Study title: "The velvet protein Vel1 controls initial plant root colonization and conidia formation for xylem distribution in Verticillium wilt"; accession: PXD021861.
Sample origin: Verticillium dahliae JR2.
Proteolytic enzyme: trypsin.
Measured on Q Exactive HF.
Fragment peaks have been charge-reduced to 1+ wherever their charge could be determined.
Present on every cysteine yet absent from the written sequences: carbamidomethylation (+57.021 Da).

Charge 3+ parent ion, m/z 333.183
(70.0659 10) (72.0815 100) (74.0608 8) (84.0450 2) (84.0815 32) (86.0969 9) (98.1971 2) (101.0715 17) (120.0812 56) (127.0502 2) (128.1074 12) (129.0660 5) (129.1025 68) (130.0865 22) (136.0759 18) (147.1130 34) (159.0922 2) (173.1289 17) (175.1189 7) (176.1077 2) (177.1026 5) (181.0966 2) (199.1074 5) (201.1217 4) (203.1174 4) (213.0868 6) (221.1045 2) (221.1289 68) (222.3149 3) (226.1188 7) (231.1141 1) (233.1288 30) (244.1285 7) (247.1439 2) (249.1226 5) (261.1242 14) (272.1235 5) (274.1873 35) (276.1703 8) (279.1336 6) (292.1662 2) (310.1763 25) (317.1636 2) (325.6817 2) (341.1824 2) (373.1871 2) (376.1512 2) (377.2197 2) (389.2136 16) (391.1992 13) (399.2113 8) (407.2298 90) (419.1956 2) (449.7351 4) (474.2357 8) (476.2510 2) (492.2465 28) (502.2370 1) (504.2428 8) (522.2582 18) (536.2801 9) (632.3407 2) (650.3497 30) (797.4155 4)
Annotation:
147.1130  y1 +K
74.0608  y1^2+
310.1763  y2 +Y
407.2298  y3 +P
522.2582  y4 +D
650.3497  y5 +K
325.6817  y5^2+
797.4155  y6 +F
399.2113  y6^2+
449.7351  y7^2+ +T
201.1217  b2 +VT
129.1025  y1-H2O
130.0865  y1-NH3
292.1662  y2-H2O
504.2428  y4-H2O
632.3407  y5-H2O
317.1636  y5-NH3^2+
173.1289  a2
213.0868  internal DP
221.1289  internal TF-CO
231.1141  internal TF-H2O
233.1288  internal PY-CO
244.1285  internal KD
249.1226  internal TF
261.1242  internal PY
276.1703  internal FK
341.1824  internal KDP
376.1512  internal DPY
377.2197  internal TFK
391.1992  internal FKD
492.2465  internal TFKD
70.0659  imm. P
72.0815  imm. V
84.0815  imm. K-NH3
120.0812  imm. F
136.0759  imm. Y
Assignment: VTFKDPYK, probability 0.99
Elemental formula: C48H72N10O13
Theoretical neutral mass: 996.5280 Da
Intensity explained: 81%
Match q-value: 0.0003
Source protein: Uncharacterized protein (BJF96_g1624, A0A444RZD8)
Taxon: Verticillium dahliae
Observed mass: 996.527 Da
Order not fixed by the main ion series: none